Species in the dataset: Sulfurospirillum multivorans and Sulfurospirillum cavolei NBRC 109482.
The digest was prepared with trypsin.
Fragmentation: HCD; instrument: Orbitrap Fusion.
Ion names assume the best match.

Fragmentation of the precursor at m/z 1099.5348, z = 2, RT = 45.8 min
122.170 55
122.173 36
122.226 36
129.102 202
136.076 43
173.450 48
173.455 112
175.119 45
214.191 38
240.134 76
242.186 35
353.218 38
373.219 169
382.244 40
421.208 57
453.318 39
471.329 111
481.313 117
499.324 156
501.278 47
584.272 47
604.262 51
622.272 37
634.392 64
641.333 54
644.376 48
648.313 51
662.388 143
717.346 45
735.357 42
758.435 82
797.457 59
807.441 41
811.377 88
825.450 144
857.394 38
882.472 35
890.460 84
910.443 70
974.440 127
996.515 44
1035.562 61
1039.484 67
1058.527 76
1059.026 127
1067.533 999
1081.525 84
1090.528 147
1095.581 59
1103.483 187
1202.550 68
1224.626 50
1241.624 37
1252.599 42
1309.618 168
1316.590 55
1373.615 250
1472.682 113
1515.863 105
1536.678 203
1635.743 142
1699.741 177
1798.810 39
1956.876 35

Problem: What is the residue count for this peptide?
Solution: Residues: 18.

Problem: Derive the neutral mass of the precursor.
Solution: 2197.055 Da. Working: subtract the proton mass 1.00728 from the m/z, then multiply by 2.

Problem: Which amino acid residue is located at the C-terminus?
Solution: Arginine, symbol R.

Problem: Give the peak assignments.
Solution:
175.119  y1
373.219  y3
501.278  y4
648.313  y5
811.377  y6
974.440  y7
1103.483  y8
1202.550  y9
1316.590  y10
1373.615  y11
1536.678  y12
1699.741  y13
1798.810  y14
1956.876  y16
242.186  b2
499.324  b5
662.388  b6
825.450  b7
882.472  b8
996.515  b9
1095.581  b10
1224.626  b11
910.443  y7-CH4SO
1039.484  y8-CH4SO
1252.599  y10-CH4SO
1309.618  y11-CH4SO
1472.682  y12-CH4SO
1635.743  y13-CH4SO
382.244  b4-H2O
481.313  b5-H2O
644.376  b6-H2O
807.441  b7-H2O
214.191  a2
471.329  a5
634.392  a6
797.457  a7
1067.533  precursor-CH4SO++
1090.528  precursor-H2O++
421.208  GTVY internal
136.076  imm(Y)

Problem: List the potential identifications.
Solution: KIGTVYYGNVEYYM[+15.9949]QPTR, probability 99%

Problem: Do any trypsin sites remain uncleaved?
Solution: Number missed: 1, directly after K1.